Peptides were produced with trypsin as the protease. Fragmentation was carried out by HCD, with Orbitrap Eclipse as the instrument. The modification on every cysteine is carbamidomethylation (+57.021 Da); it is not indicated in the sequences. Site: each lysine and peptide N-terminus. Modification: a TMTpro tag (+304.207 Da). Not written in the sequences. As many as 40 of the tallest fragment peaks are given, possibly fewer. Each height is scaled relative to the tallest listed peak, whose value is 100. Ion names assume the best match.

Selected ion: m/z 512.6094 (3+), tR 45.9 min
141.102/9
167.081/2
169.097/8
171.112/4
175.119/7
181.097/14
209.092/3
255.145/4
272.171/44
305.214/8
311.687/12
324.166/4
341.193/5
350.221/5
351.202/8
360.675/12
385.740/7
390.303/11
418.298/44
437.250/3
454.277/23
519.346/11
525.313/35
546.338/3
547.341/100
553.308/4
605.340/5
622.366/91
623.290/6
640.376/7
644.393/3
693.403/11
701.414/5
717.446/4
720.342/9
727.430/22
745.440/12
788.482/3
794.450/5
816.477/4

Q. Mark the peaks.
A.
| m/z | ion |
|---|---|
| 175.119 | y1 |
| 272.171 | y2 |
| 623.290 | y5 |
| 720.342 | y6 |
| 360.675 | y6^2 |
| 418.298 | b1 |
| 547.341 | b2 |
| 644.393 | b3 |
| 745.440 | b4 |
| 816.477 | b5 |
| 255.145 | y2-NH3 |
| 341.193 | y3-H3PO4 |
| 454.277 | y4-H3PO4 |
| 525.313 | y5-H3PO4 |
| 622.366 | y6-H3PO4 |
| 311.687 | y6-H3PO4^2 |
| 693.403 | y7-H3PO4 |
| 794.450 | y8-H3PO4 |
| 727.430 | b4-H2O |
| 390.303 | a1 |
| 519.346 | a2 |
| 717.446 | a4 |
| 788.482 | a5 |
| 141.102 | AP-CO internal |
| 169.097 | AP internal |
| 305.214 | cleaved tag |

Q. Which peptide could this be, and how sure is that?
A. LEPTAPALS(+79.97)PR (very strong)

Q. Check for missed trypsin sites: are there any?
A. Count: 0.

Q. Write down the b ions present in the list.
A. b1, b2, b3, b4 and b5.

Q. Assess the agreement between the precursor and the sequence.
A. The m/z calculates to 512.6100, so the error is -1.1 ppm.

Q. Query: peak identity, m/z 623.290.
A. The ion y5 gives the peak at m/z 623.290; it corresponds to the last 5 residues (ALSPR), charge 1+.